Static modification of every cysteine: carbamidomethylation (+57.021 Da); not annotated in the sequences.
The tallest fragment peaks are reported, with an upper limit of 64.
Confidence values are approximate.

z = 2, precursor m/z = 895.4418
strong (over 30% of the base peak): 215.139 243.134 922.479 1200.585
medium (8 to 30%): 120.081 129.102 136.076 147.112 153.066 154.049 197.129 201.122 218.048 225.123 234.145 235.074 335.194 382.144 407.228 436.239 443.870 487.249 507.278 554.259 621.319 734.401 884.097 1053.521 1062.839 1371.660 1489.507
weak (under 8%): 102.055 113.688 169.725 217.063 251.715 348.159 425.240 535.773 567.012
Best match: ELISM[Oxidation]FMSTINATTSK (prob. 0.99)
Mods: oxidation on M5 | Error: +2.9 ppm | Share of listed intensity explained: 73% | Bonds covered: 11 of 15 | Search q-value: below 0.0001 | Order not fixed by the main ion series: E1-L2, I3-M5, S8-T9
Matched peaks:
102.055 → a1
120.081 → imm. F
129.102 → y1-H2O
147.112 → y1
201.122 → internal-IS
215.139 → a2
217.063 → internal-SM[Oxidation]-H2O
225.123 → b2-H2O
234.145 → y2
235.074 → internal-SM[Oxidation]
243.134 → b2
335.194 → y3
348.159 → internal-ISM[Oxidation]
382.144 → internal-SM[Oxidation]F
425.240 → b4-H2O
436.239 → y4
507.278 → y5
621.319 → y6
734.401 → y7
922.479 → y9
1053.521 → y10
1200.585 → y11

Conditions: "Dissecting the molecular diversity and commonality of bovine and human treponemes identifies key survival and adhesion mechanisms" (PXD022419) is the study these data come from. Recorded for this sample: material: cell pellet. The peptides come from proteins digested with trypsin. The experiment used Q Exactive as its mass spectrometer.